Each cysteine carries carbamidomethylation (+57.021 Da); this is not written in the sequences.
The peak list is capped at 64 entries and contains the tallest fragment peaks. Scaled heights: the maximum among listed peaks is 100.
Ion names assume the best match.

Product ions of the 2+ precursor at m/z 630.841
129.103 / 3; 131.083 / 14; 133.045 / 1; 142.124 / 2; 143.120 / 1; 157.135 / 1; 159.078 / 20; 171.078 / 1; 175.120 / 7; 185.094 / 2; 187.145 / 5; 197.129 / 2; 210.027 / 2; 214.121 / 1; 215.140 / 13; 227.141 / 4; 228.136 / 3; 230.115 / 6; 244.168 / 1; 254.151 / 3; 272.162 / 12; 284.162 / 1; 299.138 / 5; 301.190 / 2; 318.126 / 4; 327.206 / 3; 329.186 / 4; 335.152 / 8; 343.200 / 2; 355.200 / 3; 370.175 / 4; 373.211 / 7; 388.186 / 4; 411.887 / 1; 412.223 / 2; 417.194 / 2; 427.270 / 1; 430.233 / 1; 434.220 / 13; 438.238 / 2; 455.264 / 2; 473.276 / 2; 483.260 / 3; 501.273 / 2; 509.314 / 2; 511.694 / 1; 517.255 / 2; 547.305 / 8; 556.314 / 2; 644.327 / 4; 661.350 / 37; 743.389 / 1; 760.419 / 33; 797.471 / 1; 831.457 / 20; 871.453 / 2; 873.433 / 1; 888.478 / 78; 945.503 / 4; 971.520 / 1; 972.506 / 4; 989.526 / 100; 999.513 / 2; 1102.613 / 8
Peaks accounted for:
175.120  y(1) +R
335.152  y(2) +C
434.220  y(3) +V
547.305  y(4) +L
661.350  y(5) +N
760.419  y(6) +V
831.457  y(7) +A
888.478  y(8) +G
989.526  y(9) +T
1102.613  y(10) +I
159.078  b(2) +SA
272.162  b(3) +I
373.211  b(4) +T
430.233  b(5) +G
501.273  b(6) +A
318.126  y(2)-17
417.194  y(3)-17
644.327  y(5)-17
743.389  y(6)-17
871.453  y(8)-17
971.520  y(9)-18
972.506  y(9)-17
254.151  b(3)-18
355.200  b(4)-18
412.223  b(5)-18
483.260  b(6)-18
131.083  a(2)
244.168  a(3)
473.276  a(6)
187.145  int. IT-28
197.129  int. IT-18
214.121  int. VN
215.140  int. IT
228.136  int. NL
230.115  int. TGA
327.206  int. VNL
329.186  int. TGAV
343.200  int. AITG
133.045  Imm-C(cam)
Peptide: SAITGAVNLVCR - 0.99
Share of listed intensity explained: 89%; Cleavages seen: 10 of 11; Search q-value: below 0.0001; Protein match: Krueppel homolog 2-like (LOC113502977, A0A7E5WKA2); Organism: Trichoplusia ni; Residues whose order the peaks leave open: S1-A2

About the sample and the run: The sample was prepared from Trichoplusia ni. Complexes overexpressed in High Five cells, purified by HisTrap and size-exclusion chromatography; in-solution urea denaturation, DTT/IAA, digestion with trypsin, LysC or AspN (semi-specific N-terminal search); Orbitrap Exploris 480. Recorded for this sample: strain: High Five cells; material: purified recombinant human UBR4/KCMF1/CALM1 complex with copurified insect proteins; extract: HisTrap affinity and size-exclusion purification. The enzyme used for digestion was trypsin. Spectra were recorded on Orbitrap Exploris 480 using HCD fragmentation.